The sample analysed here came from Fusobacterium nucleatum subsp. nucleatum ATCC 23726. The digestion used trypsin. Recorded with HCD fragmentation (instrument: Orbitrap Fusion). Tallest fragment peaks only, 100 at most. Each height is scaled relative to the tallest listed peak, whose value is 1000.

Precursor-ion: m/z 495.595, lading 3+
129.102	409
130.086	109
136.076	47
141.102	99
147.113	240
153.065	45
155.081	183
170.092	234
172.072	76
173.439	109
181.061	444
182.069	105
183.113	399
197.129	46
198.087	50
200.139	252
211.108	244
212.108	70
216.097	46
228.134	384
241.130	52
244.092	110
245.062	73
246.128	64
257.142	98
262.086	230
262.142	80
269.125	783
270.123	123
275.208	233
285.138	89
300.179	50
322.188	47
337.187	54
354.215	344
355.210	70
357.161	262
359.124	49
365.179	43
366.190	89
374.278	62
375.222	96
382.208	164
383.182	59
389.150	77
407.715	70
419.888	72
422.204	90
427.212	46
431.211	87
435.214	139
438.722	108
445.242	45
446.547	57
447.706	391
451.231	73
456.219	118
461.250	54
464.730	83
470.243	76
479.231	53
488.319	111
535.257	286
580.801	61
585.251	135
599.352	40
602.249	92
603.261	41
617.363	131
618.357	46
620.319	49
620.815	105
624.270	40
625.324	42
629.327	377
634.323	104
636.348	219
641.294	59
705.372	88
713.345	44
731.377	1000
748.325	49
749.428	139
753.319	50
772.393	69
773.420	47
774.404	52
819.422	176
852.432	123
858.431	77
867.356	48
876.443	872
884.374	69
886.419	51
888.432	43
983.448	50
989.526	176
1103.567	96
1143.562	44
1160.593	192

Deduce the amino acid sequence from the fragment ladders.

The 3+ precursor at m/z 495.595 corresponds to a neutral mass of 1483.763 Da.

y series, C-terminal residue first, counted from water plus a proton (19.018):
y1 147.113: +128.095 = K
y2 275.208: +128.095 = K
y3 374.278: +99.070 = V
y4 488.319: +114.041 = N
y5 617.363: +129.044 = E
y7 819.422: +202.059 = a gap consistent with A + M, or D + S
y8 876.443: +57.021 = G
y9 989.526: +113.083 = L/I
y10 1103.567: +114.041 = N
y11 1160.593: +57.026 = G
Taking the last y ion from MH+ leaves 324.18 = a gap that this step does not resolve

b ladder as read from the N-terminus, with a proton (1.007) as the base:
b2 228.134: +227.127 = a gap consistent with A + R, or L/I + N, or Q + V
b4 382.208: +154.074 = a gap consistent with G + P

Across the two ladders, b 228.134 to the complement of y 1160.593: 97.05 = P

What the steps support is [227.127 Da]PGNLG[202.059 Da]ENVKK; they leave the rest open. L is written for L/I.

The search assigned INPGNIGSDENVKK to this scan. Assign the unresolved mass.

- IN: calculated 227.127, observed 227.127
- SD: calculated 202.059, observed 202.059
The peptide's calculated mass is 1483.763 Da.

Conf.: almost certain
Fragment assignments: 876.443 is y8+ | 269.125 is int NPG | 129.102 is y1-H2O+ | 228.134 is b2+ | 629.327 is y12++ | 354.215 is a4+ | 200.139 is a2+ | 211.108 is b2-NH3+ | 147.113 is y1+ | 275.208 is y2+ | 1160.593 is y11+ | 989.526 is y9+ | 819.422 is y7+ | 382.208 is b4+ | 617.363 is y5+ | 488.319 is y4+ | 130.086 is y1-NH3+ | 438.722 is y8++ | 620.815 is y12-NH3++ | 1103.567 is y10+ | 858.431 is y8-H2O+ | 419.888 is y12+++ | 374.278 is y3+ | 580.801 is y11++ | 479.231 is b5-NH3+ | 300.179 is y5-H2O++ | 620.319 is y12-H2O++ | 1143.562 is y11-NH3+ | 365.179 is b4-NH3+ | 599.352 is y5-H2O+